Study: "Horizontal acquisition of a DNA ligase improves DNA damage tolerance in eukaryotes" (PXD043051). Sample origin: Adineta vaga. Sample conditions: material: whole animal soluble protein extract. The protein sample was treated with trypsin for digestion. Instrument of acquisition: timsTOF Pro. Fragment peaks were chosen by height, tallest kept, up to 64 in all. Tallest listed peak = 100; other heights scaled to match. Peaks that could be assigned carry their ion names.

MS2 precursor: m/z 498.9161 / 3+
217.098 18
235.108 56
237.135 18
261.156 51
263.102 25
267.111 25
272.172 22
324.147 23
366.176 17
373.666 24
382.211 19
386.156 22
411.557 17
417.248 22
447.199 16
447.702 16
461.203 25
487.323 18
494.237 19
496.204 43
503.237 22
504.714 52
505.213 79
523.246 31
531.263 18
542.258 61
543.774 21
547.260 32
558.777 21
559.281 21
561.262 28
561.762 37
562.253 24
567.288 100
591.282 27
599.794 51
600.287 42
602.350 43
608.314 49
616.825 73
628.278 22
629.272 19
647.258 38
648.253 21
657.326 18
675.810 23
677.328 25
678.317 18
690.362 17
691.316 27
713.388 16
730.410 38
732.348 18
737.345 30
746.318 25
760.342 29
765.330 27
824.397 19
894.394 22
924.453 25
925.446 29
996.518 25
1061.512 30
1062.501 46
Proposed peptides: no confident match